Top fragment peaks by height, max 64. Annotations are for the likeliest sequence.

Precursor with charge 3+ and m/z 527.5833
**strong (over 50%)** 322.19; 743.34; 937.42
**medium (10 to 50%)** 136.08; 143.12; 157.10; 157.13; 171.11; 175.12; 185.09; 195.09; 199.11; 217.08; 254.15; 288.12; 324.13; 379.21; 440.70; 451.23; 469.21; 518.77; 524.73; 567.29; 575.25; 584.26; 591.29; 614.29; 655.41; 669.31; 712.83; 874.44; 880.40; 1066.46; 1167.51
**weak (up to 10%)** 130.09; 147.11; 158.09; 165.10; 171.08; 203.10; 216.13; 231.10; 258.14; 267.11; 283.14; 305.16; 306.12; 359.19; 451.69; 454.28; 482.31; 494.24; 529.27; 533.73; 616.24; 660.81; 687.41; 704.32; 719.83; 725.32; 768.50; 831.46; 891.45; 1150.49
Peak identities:
ion	m/z
y1	175.12
y2	322.19
y3	451.23
y4	614.29
y5	743.34
y6	880.40
y6++	440.70
y7	937.42
y7++	469.21
y8	1066.46
y8++	533.73
y9	1167.51
y9++	584.26
y11++	669.31
y12++	712.83
b1	157.10
y1-NH3	158.09
y2-NH3	305.16
y5-H2O	725.32
y8-H2O++	524.73
y9-NH3	1150.49
y9-H2O++	575.25
b3-H2O	283.14
a2	216.13
internal-GL-CO	143.12
internal-GL	171.11
internal-GH	195.09
internal-TE-CO	203.10
internal-TE	231.10
internal-SGL	258.14
internal-HE	267.11
internal-TEG	288.12
internal-EGH-H2O	306.12
internal-EGH	324.13
internal-SGLT	359.19
imm(Y)	136.08
Assignment: (+57.02)-VSGLTEGHEYEFR (90%)
Mods: carbamidomethylation on the N-terminus
Precursor mass error: +0.9 ppm
Intensity explained: 74%
Backbone bonds with an ion: 11 of 12
Protein: Titin (Ttn, A2ASS6)
Organism: Mus musculus

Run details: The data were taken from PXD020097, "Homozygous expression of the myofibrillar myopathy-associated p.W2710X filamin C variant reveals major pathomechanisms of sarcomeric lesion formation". This one is from Mus musculus. Experimental condition: material: soleus muscle fiber sarcoplasm, laser-microdissected; extract: tryptic digest. The protease here was trypsin. Source instrument: Q Exactive.